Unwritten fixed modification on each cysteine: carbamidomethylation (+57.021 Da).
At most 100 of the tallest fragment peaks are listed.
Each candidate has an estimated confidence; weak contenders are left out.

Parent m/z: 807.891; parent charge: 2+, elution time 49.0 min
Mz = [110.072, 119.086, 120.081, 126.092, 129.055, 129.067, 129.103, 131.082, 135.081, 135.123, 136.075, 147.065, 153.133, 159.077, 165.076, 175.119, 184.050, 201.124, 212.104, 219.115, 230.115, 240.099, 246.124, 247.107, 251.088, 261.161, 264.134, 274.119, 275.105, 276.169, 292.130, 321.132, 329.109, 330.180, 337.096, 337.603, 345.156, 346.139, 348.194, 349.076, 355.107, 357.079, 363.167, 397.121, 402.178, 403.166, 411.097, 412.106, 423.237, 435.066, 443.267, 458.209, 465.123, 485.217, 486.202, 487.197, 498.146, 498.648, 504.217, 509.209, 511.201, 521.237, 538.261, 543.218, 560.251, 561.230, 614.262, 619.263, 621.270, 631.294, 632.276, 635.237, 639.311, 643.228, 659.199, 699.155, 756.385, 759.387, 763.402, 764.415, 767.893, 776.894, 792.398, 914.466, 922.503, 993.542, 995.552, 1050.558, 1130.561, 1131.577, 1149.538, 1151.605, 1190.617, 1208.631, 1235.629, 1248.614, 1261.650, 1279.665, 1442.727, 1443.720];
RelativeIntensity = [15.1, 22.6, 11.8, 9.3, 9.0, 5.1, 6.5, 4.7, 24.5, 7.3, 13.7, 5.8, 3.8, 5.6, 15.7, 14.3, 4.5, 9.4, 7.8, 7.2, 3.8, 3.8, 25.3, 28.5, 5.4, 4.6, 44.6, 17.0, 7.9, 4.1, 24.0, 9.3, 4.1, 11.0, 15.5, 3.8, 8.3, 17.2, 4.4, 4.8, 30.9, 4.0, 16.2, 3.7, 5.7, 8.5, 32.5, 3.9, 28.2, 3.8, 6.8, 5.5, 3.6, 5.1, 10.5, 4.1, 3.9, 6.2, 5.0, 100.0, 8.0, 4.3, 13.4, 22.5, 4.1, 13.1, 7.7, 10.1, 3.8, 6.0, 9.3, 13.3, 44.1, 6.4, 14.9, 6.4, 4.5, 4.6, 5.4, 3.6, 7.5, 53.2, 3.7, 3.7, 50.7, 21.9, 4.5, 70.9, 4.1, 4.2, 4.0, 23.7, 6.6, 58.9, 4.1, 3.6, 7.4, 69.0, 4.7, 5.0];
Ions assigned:
264.134 a2
639.311 y5
423.237 y3
292.130 b2
346.139 b3-NH3
274.119 b2-H2O
363.167 b3
175.119 y1
136.075 imm Y
538.261 y4
561.230 b6-NH3
120.081 imm F
403.166 b4-NH3
345.156 b3-H2O
275.105 b2-NH3
212.104 internal AGT-H2O
402.178 b4-H2O
521.237 b5
276.169 y2
560.251 b6-H2O
230.115 internal AGT
Assignment: QYAGTGALK[Malonyl]TDFTR
Chance of being right: 0.99
Modifications: malonylation on K9
Chemical formula: C70H107N19O25
Theoretical neutral mass: 1613.7686 Da
Intensity explained: 23%
Organism: Mus musculus

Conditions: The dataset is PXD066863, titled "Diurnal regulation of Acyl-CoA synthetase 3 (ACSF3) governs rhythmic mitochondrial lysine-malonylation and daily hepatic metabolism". organism=Mus musculus. The study asks how the mitochondrial enzyme ACSF3 drives daily rhythms of protein lysine malonylation and hepatic metabolism. Livers from control shRNA and Acsf3 knockdown mice were collected around the clock, spiked with a common heavy SILAC liver reference, and malonylated peptides were enriched and quantified. Sample details: material: liver; genotype: Acsf3 knockdown (sh-Acsf3); time: 21 hour; extract: anti-malonyl-lysine antibody enrichment; spike-in: heavy SILAC liver reference mix. enzyme=trypsin. Spectra were acquired by HCD fragmentation; the instrument was Orbitrap Exploris 480.